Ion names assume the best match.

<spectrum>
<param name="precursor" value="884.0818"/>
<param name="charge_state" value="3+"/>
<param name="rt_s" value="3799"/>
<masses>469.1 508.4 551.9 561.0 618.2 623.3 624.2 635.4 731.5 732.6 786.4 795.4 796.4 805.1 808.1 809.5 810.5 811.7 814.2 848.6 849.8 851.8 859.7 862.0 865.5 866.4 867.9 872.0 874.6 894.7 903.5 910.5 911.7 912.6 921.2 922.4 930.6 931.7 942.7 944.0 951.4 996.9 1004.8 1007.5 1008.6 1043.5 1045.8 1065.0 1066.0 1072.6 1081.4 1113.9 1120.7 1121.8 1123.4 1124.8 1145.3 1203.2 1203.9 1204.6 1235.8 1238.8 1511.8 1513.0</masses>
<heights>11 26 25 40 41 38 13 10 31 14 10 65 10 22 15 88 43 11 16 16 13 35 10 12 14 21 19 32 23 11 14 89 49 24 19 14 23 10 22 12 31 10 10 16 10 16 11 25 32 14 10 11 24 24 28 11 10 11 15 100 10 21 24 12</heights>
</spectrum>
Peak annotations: 508.4 [y4], 623.3 [y5 +D], 809.5 [y6 +W], 910.5 [y7 +T], 1120.7 [y9 +PL], 561.0 [y9²⁺], 1235.8 [y10 +D], 795.4 [y13²⁺ +HTD], 851.8 [y14²⁺ +L], 951.4 [y16²⁺ +QA], 1007.5 [y17²⁺ +L], 1065.0 [y18²⁺ +D], 814.2 [b14²⁺], 921.2 [b16²⁺ +LT], 930.6 [b8-H2O], 1043.5 [b9-H2O], 1511.8 [b13-H2O], 805.1 [b14-H2O²⁺], 618.2 [b5-H2O or y10²⁺], 624.2 [y5 iso1], 810.5 [y6 iso1], 931.7 [b8-H2O iso1], 1513.0 [b13-H2O iso1]
Plausible peptides:
1. EIYDDLQALHTDDPLTWDYVAR picked at isotope +1 (55%)
2. EIYDDLQ(deam)ALHTDDPLTWDYVAR (5%)
A deamidated peptide is hard to tell from a heavier isotope of the unmodified one.
Precursor neutral mass: 2649.224 Da (M+1 peak)

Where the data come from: The sample material stems from Homo sapiens. Proteolysis was carried out with trypsin. The fragmentation method was CID, and the measurements were made on LTQ Orbitrap Velos. Fragment m/z values are accurate only to about 0.5.